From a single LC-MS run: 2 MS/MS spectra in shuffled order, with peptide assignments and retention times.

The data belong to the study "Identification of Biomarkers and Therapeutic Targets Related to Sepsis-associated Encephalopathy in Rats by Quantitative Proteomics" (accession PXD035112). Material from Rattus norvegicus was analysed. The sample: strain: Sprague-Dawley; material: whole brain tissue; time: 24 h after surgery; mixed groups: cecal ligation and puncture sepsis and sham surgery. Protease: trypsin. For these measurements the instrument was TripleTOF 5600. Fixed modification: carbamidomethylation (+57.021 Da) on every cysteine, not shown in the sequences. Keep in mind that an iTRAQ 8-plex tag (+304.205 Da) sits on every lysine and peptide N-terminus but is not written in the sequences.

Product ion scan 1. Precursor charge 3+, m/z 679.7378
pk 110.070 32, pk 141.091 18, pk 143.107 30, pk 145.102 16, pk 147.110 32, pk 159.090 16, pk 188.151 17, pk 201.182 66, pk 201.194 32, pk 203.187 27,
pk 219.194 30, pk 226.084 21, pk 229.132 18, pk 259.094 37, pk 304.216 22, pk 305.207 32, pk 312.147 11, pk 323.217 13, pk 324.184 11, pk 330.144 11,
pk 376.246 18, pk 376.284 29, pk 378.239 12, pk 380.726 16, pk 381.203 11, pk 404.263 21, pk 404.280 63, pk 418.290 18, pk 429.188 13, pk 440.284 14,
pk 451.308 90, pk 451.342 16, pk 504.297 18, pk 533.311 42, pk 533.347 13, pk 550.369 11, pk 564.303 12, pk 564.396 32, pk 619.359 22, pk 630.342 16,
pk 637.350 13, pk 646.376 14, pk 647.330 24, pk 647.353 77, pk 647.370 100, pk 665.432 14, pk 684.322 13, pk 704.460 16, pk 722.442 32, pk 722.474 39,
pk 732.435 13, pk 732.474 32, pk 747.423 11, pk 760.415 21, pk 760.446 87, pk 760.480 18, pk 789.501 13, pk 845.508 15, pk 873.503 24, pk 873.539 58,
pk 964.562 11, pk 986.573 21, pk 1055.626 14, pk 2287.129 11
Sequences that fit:
1. VENLLLSNQGTIK [99%]
Explained peaks: 564.40 -> y(2) | 722.47 -> y(4) | 964.56 -> y(6) | 404.28 -> b(1) | 647.37 -> b(3) | 760.45 -> b(4) | 873.54 -> b(5) | 704.46 -> y(4)-H2O | 630.34 -> b(3)-NH3 | 1055.63 -> b(7)-H2O | 376.28 -> a(1)
Recorded at 39.9 min

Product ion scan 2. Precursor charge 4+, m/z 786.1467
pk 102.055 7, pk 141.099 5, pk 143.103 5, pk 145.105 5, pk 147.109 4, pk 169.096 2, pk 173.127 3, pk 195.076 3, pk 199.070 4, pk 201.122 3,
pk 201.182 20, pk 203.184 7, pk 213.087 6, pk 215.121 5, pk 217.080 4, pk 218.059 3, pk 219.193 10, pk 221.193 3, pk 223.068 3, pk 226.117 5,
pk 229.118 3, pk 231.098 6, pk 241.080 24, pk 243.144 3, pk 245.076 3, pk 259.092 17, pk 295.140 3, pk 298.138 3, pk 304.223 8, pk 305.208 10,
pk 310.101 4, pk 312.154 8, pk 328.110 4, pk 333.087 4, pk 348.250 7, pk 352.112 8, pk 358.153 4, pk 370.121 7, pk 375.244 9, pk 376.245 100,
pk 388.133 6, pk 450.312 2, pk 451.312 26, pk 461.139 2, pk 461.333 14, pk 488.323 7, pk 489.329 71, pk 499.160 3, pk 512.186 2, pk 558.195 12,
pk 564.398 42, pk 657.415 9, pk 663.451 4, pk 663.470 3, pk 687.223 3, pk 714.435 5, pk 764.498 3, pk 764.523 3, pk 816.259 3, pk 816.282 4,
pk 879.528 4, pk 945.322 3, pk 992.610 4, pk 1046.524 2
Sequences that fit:
1. AIPAGCGDEEEEEEESILDTVLK [99%]
Explained peaks: 451.31 -> y(1) | 564.40 -> y(2) | 663.47 -> y(3) | 764.52 -> y(4) | 879.53 -> y(5) | 992.61 -> y(6) | 376.25 -> b(1) | 489.33 -> b(2) | 657.42 -> b(4) | 714.44 -> b(5) | 1046.52 -> b(8) | 348.25 -> a(1) | 461.33 -> a(2) | 141.10 -> PA-CO internal | 169.10 -> PA internal | 173.13 -> SI-CO internal | 199.07 -> ES-H2O internal | 201.12 -> SI internal | 217.08 -> ES internal | 218.06 -> GC internal | 226.12 -> PAG internal | 241.08 -> EE-H2O internal | 245.08 -> DE internal | 259.09 -> EE internal | 370.12 -> EEE-H2O internal | 388.13 -> EEE internal | 558.20 -> PAGCGD internal | 102.06 -> imm. E | 305.21 -> intact tag
Recorded at 60.0 min